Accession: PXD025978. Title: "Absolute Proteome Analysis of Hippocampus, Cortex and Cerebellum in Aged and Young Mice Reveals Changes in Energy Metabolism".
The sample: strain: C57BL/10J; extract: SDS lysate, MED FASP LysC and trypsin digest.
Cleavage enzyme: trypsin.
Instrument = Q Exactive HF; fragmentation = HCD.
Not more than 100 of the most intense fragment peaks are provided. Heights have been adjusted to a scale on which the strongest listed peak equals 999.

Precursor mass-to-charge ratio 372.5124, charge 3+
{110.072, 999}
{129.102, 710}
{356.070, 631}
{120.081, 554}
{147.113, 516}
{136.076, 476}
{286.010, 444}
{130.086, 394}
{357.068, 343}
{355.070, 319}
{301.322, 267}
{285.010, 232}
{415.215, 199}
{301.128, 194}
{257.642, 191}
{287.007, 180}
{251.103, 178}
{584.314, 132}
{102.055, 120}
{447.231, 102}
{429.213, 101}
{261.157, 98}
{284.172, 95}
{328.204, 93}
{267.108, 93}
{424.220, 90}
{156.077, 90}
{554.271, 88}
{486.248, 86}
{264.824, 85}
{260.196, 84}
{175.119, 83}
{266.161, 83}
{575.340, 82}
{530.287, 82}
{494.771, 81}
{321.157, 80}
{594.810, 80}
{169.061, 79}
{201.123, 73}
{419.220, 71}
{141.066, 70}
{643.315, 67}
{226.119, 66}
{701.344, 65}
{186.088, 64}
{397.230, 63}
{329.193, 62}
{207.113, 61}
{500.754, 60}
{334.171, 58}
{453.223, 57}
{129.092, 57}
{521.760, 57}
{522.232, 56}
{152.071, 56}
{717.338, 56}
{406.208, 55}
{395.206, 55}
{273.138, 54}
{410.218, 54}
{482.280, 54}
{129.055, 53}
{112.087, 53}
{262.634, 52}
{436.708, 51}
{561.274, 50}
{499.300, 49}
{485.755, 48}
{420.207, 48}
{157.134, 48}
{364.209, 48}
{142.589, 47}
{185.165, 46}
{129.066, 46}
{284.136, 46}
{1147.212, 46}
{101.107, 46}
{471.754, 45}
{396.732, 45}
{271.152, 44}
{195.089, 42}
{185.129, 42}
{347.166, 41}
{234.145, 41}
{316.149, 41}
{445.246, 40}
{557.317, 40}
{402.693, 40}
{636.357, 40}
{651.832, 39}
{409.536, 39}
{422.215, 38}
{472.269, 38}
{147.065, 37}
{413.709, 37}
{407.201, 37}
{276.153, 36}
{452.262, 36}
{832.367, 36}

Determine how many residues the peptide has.
A total of 8 residues.

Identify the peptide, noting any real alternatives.
DYRSFYHK
Probability correct: 0.99
Could also be: none in contention

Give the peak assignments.
110.072 -> Imm-H; 129.102 -> y1-H2O; 120.081 -> Imm-F; 147.113 -> y1; 136.076 -> Imm-Y; 130.086 -> y1-NH3; 251.103 -> a2; 447.231 -> y3; 284.172 -> y2; 554.271 -> int YRSF; 266.161 -> y2-H2O; 419.220 -> y6(2+); 500.754 -> y7(2+); 334.171 -> y7(3+); 522.232 -> b4; 410.218 -> y6-H2O(2+); 112.087 -> Imm-R-NH3; 142.589 -> y2(2+); 101.107 -> Imm-K; 407.201 -> a3; 832.367 -> b6